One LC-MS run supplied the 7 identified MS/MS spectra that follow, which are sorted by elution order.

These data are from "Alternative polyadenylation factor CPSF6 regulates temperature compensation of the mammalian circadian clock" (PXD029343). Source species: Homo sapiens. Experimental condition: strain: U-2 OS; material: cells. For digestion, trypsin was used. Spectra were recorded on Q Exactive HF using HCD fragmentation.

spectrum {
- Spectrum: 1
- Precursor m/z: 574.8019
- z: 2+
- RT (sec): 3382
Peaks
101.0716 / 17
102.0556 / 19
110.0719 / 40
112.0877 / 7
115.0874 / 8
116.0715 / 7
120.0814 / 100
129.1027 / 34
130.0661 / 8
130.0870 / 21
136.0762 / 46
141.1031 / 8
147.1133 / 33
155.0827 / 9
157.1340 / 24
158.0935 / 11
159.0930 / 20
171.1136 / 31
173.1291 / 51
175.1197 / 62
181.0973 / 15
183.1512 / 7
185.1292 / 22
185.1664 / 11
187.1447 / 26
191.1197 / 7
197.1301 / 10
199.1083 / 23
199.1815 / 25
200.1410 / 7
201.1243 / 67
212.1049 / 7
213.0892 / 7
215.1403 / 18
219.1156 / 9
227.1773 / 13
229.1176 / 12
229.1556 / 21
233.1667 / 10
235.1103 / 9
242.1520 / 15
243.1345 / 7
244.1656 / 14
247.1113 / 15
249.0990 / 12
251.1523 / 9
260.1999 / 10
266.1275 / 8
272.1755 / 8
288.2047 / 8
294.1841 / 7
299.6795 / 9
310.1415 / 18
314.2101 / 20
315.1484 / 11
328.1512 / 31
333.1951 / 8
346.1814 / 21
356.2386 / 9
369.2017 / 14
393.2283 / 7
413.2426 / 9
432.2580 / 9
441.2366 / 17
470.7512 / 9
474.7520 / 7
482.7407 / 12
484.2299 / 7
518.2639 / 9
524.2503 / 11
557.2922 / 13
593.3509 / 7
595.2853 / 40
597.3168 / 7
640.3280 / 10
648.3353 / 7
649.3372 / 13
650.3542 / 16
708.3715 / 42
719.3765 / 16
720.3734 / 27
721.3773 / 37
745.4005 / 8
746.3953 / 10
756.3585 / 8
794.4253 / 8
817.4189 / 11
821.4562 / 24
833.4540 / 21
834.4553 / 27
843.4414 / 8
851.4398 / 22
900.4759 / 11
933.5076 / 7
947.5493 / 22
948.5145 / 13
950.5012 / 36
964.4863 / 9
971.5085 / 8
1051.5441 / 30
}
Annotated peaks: y1+ +K (147.1133), y2+ +W (333.1951), y4+ +HS (557.2922), y6+ +LM(ox) (817.4189), y7+ +F (964.4863), y7++ (482.7407), y8++ +A (518.2639), b2+ +LA (185.1292), y1-H2O+ (129.1027), y1-NH3+ (130.0870), y5-CH4SO+ (640.3280), y7-CH4SO+ (900.4759), a2+ (157.1340), H immonium (110.0719), F immonium (120.0814), W immonium (159.0930)
Top hit: LAFLM(ox)HSWK
P(correct): 0.99
Likely interfering peptide: SILLATDVASR (2+, m/z 573.33): y1+ (175.1197), b2+ (201.1243), b3+ (314.2101), y4+ (432.2580), y6+ (648.3353), y7+ (719.3765)

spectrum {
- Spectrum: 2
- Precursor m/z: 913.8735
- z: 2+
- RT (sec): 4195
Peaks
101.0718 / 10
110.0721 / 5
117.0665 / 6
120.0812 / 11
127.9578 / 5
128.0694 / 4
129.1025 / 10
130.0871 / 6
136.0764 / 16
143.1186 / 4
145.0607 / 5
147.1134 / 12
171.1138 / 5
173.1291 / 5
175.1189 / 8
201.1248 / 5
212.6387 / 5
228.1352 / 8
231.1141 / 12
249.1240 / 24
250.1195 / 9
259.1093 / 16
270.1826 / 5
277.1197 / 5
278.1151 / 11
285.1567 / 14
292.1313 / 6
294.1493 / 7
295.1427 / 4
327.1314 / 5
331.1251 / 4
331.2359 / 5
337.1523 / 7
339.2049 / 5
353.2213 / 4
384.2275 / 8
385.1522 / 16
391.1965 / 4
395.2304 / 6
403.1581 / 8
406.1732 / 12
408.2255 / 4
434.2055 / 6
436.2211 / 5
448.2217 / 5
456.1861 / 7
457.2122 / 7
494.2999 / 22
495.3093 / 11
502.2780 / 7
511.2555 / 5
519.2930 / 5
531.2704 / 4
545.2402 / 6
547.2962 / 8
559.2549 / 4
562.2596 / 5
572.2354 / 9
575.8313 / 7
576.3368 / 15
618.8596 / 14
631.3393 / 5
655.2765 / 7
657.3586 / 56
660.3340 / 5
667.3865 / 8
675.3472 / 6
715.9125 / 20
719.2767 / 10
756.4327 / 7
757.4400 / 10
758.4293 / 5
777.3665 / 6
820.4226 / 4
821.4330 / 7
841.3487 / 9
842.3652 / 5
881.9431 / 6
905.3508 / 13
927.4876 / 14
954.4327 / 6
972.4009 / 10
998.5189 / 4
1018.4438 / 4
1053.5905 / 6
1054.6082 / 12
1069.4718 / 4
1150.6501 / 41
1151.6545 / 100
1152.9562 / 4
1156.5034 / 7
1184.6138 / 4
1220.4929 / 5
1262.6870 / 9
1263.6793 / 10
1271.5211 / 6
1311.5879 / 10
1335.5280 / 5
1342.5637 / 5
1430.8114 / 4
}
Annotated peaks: y1+ +K (147.1134), y2+ +M(ox) (294.1493), y3+ +Y (457.2122), y4+ +D (572.2354), y5+ +M(ox) (719.2767), y6+ +W (905.3508), y7+ +L (1018.4438), y9+ +SD (1220.4929), y10+ +D (1335.5280), b2+ +EF (277.1197), y1-H2O+ (129.1025), y1-NH3+ (130.0871), y5-CH4SO+ (655.2765), y8-CH4SO+ (1069.4718), y9-CH4SO+ (1156.5034), y10-CH4SO+ (1271.5211), y11-CH4SO+ (1342.5637), b2-H2O+ (259.1093), b4-H2O+ (403.1581), a2+ (249.1240), F immonium (120.0812), Y immonium (136.0764)
Top hit: EFGSADSDLWM(ox)DYM(ox)K
P(correct): 0.99

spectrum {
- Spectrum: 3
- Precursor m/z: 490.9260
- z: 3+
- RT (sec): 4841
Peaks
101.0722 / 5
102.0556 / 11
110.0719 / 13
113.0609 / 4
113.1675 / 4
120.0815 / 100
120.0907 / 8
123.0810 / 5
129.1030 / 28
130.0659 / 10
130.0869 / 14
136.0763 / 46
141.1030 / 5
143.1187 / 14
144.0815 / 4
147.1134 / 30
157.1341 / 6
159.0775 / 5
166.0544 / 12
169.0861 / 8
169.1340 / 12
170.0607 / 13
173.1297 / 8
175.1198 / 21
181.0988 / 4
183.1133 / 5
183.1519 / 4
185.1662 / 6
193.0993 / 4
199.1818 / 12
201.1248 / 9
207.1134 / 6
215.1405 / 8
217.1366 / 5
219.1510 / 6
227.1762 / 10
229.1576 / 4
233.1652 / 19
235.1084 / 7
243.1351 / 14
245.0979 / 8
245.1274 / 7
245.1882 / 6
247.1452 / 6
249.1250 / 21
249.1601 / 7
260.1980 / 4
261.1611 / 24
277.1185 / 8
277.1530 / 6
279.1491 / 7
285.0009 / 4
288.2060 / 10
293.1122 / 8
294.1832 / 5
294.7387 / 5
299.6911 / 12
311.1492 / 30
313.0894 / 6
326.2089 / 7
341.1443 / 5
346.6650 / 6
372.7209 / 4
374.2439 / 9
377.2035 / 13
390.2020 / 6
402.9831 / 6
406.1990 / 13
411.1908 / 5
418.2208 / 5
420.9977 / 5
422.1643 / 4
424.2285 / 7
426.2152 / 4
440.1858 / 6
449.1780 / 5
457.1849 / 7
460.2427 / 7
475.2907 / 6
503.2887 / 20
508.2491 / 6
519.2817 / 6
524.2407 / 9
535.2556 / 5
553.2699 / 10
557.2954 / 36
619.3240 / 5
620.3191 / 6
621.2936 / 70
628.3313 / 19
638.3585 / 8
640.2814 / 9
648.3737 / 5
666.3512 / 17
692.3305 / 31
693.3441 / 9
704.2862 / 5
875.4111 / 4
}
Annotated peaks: y1+ +K (147.1134), y3+ +TE (377.2035), y4+ +M(ox) (524.2407), y5+ +P (621.2936), y5++ (311.1492), y6+ +A (692.3305), y6++ (346.6650), b2+ +FL (261.1611), b3+ +L (374.2439), b4+ +E (503.2887), b5+ +Y (666.3512), y1-H2O+ (129.1030), y1-NH3+ (130.0869), y2-NH3++ (130.0659), y4-CH4SO+ (460.2427), y5-CH4SO+ (557.2954), y5-CH4SO++ (279.1491), y6-CH4SO+ (628.3313), a2+ (233.1652), a4+ (475.2907), a5+ (638.3585), internal-LL-CO (199.1818), internal-LE-CO (215.1405), internal-LL (227.1762), internal-LE (243.1351), internal-PM(ox) (245.0979), internal-YI-CO (249.1601), internal-YI (277.1530), internal-EY (293.1122), internal-LEY (406.1990), internal-LLEY (519.2817), E immonium (102.0556), F immonium (120.0815), Y immonium (136.0763)
Top hit: FLLEYIAPM(ox)TEK
P(correct): 0.99

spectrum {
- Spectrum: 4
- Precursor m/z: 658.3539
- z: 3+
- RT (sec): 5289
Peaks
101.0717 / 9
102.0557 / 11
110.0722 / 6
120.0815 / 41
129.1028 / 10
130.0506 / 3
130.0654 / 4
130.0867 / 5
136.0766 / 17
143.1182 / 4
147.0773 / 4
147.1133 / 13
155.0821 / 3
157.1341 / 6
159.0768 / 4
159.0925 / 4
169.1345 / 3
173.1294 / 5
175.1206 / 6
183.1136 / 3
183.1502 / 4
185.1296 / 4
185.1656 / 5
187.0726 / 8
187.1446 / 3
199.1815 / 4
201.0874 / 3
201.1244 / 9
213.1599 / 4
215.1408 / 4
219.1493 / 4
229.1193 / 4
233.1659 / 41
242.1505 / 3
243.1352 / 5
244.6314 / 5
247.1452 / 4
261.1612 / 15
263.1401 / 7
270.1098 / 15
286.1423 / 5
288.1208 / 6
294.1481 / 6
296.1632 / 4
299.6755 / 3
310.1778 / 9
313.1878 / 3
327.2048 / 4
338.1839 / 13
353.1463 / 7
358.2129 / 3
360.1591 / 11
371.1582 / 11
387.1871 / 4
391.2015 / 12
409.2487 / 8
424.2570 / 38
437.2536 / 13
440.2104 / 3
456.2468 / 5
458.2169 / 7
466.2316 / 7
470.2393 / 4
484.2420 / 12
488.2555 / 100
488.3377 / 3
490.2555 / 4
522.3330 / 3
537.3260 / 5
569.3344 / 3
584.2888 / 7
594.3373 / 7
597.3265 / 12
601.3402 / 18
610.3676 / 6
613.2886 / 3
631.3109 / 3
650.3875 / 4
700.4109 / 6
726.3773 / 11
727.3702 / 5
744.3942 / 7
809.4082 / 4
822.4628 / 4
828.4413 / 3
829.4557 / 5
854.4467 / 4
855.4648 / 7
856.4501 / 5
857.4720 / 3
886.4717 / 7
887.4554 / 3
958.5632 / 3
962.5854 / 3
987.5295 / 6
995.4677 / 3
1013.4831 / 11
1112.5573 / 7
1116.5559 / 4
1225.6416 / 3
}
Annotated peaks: y1+ +K (147.1133), y2+ +M(ox) (294.1481), y3+ +P (391.2015), y4+ +P (488.2555), y4++ (244.6314), y5+ +I (601.3402), y6+ +V (700.4109), y7+ +E (829.4557), y8+ +G (886.4717), y9+ +T (987.5295), y10+ +E (1116.5559), b2+ +IF (261.1612), b3+ +P (358.2129), b6+ +GDT (631.3109), b7+ +I (744.3942), b8+ +L (857.4720), y1-H2O+ (129.1028), y1-NH3+ (130.0867), y3-CH4SO+ (327.2048), y4-CH4SO+ (424.2570), b7-H2O+ (726.3773), a2+ (233.1659), internal-PGD (270.1098), internal-GEV (286.1423), internal-ETG (288.1208), internal-PGDT (371.1582), internal-GDTI (387.1871), internal-PGDTI (484.2420), internal-PGDTIL (597.3265), E immonium (102.0557), F immonium (120.0815)
Top hit: IFPGDTILETGEVIPPM(ox)K
P(correct): 0.99

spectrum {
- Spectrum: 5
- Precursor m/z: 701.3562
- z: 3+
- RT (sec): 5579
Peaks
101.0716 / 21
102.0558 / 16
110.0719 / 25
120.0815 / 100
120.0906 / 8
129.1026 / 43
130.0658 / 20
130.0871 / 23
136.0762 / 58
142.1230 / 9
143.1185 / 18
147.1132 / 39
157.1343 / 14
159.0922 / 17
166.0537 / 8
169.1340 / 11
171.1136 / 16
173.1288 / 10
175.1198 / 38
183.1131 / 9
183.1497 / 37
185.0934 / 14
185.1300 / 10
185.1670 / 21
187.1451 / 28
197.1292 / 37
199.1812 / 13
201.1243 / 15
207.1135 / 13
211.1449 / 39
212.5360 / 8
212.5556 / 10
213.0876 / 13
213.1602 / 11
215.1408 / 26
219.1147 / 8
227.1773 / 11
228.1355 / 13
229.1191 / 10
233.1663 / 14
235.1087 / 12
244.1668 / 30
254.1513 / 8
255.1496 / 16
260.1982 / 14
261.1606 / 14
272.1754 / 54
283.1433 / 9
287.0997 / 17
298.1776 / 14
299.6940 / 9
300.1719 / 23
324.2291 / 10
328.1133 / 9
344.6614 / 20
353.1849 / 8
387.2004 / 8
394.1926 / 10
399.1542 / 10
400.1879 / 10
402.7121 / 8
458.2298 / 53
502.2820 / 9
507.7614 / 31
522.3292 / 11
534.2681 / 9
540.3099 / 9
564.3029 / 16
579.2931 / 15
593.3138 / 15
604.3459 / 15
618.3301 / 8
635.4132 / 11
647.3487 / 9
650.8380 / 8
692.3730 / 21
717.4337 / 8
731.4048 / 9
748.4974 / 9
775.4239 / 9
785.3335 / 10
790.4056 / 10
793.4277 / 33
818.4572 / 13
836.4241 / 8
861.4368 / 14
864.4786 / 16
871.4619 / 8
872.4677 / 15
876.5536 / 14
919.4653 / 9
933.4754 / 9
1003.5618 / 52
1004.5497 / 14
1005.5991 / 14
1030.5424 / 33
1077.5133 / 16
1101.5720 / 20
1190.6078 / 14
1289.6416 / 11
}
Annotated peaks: y1+ +K (147.1132), y2+ +I (260.1982), y4+ +YV (522.3292), y5+ +I (635.4132), y6+ +I (748.4974), y8+ +GA (876.5536), y9+ +E (1005.5991), y1-H2O+ (129.1026), y1-NH3+ (130.0871), b7-H2O+ (785.3335), E immonium (102.0558), F immonium (120.0815), Y immonium (136.0762)
Top hit: DKDDELSFM(ox)EGAIIYVIK
P(correct): 0.90

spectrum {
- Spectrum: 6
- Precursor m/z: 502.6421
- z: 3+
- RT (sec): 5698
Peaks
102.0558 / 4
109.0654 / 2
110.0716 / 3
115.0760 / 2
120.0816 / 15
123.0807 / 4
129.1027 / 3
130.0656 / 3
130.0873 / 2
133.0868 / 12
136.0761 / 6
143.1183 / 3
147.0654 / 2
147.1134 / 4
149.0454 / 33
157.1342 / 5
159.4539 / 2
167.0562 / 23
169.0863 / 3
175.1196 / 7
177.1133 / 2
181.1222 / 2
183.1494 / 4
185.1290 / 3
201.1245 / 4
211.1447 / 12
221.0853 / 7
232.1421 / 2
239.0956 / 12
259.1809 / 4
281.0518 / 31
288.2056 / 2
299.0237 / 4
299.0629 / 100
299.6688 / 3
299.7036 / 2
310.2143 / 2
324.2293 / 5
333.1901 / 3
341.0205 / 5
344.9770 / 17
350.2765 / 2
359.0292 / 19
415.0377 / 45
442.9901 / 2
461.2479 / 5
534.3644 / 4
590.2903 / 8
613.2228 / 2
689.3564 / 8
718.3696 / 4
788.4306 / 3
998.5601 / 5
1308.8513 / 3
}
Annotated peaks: y1+ +R (175.1196), y2+ +G (232.1421), y3+ +T (333.1901), y4+ +Q (461.2479), y5+ +E (590.2903), y6+ +V (689.3564), y7+ +V (788.4306), y9+ +PI (998.5601), b2+ +AL (185.1290), a2+ (157.1342), E immonium (102.0558)
Top hit: ALPLIPIVVEQTGR
P(correct): 0.90

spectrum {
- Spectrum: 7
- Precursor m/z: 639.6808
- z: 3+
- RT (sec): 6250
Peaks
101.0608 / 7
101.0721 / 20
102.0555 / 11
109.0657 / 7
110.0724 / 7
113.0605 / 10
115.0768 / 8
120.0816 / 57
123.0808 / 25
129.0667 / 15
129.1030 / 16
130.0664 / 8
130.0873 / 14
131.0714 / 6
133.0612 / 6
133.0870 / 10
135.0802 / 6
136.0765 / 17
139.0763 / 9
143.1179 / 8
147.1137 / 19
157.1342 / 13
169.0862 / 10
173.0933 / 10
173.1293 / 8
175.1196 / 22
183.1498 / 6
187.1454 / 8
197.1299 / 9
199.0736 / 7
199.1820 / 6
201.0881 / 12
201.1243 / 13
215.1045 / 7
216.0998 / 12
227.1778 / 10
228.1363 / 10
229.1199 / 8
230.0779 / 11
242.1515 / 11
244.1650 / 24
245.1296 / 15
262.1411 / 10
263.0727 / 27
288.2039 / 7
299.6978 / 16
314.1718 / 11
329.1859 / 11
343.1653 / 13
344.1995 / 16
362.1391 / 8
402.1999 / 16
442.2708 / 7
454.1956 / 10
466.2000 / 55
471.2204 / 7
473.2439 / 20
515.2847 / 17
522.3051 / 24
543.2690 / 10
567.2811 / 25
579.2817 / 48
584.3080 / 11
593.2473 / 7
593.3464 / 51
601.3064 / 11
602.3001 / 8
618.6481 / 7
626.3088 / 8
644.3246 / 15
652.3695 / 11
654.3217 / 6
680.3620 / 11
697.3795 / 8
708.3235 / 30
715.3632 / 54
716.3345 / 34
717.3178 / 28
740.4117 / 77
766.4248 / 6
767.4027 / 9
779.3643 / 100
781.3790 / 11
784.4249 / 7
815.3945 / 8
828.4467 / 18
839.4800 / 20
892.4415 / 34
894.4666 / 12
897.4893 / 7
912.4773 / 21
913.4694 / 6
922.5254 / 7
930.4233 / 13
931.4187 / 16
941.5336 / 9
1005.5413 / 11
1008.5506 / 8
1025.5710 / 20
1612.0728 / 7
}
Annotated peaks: y1+ +K (147.1137), y2+ +D (262.1411), y4+ +GM(ox) (466.2000), y5+ +L (579.2817), y6+ +E (708.3235), y7+ +A (779.3643), y8+ +I (892.4415), y9+ +L (1005.5413), b2+ +GA (129.0667), b3+ +L (242.1515), b5+ +DN (471.2204), b6+ +L (584.3080), b8+ +LS (784.4249), b9+ +Q (912.4773), b10+ +L (1025.5710), y1-H2O+ (129.1030), y1-NH3+ (130.0873), y4-CH4SO+ (402.1999), y5-CH4SO+ (515.2847), y6-CH4SO+ (644.3246), y7-CH4SO+ (715.3632), y8-CH4SO+ (828.4467), y9-CH4SO+ (941.5336), y11-NH3++ (602.3001), b5-NH3+ (454.1956), b6-NH3+ (567.2811), b7-NH3+ (680.3620), b8-NH3+ (767.4027), b9-H2O+ (894.4666), b10-NH3+ (1008.5506), a2+ (101.0721), internal-IAE (314.1718), internal-LSQ (329.1859), internal-LDN (343.1653), internal-LLSQ (442.2708), E immonium (102.0555)
Top hit: GALDNLLSQLIAELGM(ox)DK
P(correct): 0.90